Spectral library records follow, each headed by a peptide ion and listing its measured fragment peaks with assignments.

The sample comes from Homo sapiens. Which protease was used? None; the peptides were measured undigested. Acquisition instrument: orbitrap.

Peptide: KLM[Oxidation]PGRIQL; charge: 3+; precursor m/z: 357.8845
84.045 28 immonium Q-NH3
84.082 53 immonium K-NH3
86.097 100 immonium L/I
101.072 8 immonium Q
129.103 65
132.102 26 y1
154.110 7
163.116 19
186.110 8 b3-H2O++
197.129 13
197.165 8
224.176 7 b2-H2O
225.160 7 b2-NH3
241.203 15
242.187 23 b2
243.134 10 y2-NH3
311.183 10 PGR internal
333.700 10 y6-NH3++
341.689 15 b6-NH3++
372.194 7 b3-NH3
389.221 64 b3
391.034 16
396.272 9
431.764 7
441.293 10
512.321 9 y4-NH3
524.331 32
552.327 17 PGRIQ internal
569.343 21 y5-NH3
666.396 42 y6-NH3
683.420 12 y6
699.364 7
699.398 58 b6
784.487 26 a7
812.484 19 b7
829.511 27
831.523 16
860.500 15
940.538 19 b8
973.588 43
Assignment confidence: 99%

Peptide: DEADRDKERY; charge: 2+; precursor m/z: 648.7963
129.103 6
136.076 3 immonium Y
175.120 3
217.083 5 a2
245.078 7 b2
338.183 10 y2
352.196 5
425.215 4 y6-NH3++
432.257 4
433.729 35 y6++
445.230 6
509.750 12
518.248 5 y8-NH3++
526.762 22 y8++
537.250 4
544.260 3
549.742 4 b9-NH3++
558.259 20 b9++
558.750 10
567.265 100
582.769 2 y9-NH3++
587.244 4 b5
591.283 52 y9++
595.322 19 y4
620.316 6
627.790 2
631.275 4
631.764 3
639.791 15 precursor-H2O++
640.284 44 precursor-NH3++
692.329 2
702.271 15 b6
710.351 3 y5
830.359 2 b7
959.400 5
1000.482 6
1035.484 3 y8-NH3
1163.527 13
1235.555 4
1259.557 3
Assignment confidence: 99%

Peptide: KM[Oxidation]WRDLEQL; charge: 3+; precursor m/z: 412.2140
86.097 83 immonium L/I
101.072 12 immonium Q
102.056 7 immonium E
110.072 6
120.081 14
129.103 43
132.102 32 y1
136.076 46
184.074 32
197.129 20
219.114 14
243.135 19 y2-NH3
269.114 16
358.172 6 b5-H2O++
367.177 32 b5++
376.196 12
377.722 6
409.721 20
442.246 8
464.754 9
474.243 9
617.299 9
700.341 10
716.316 21 b5-NH3
765.405 10
782.434 23 b6-CH4SO
783.383 8
800.415 11
828.401 9
846.421 100 b6
876.441 6
893.464 27
911.458 43
957.464 41 b7-H2O
975.472 53 b7
992.503 33
1004.501 10
1021.510 18
1068.497 10
1085.520 24 b8-H2O
Assignment confidence: 98%

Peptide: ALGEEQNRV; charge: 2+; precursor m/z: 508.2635
72.082 6 immonium V
84.045 3 immonium E-H2O
84.082 17
86.097 61 immonium L/I
102.056 5 immonium E
110.072 4
129.103 35
136.076 7
141.066 3
157.134 100 a2
159.078 3 GE-CO internal
171.113 3 LG internal
185.129 27 b2
187.072 7 GE internal
189.124 4
214.082 7
226.156 3
242.150 7 b3
349.721 5
350.213 8
361.220 4
388.231 5 y3
406.737 7
416.241 5
449.752 4
456.258 7
458.763 11
460.289 7
461.247 4
472.779 6
477.737 6
499.781 4
516.294 14 y4
588.388 5
627.326 3 y5-H2O
645.334 29 y5
716.439 6
732.333 8
774.373 5 y6
831.393 50 y7
Assignment confidence: 99%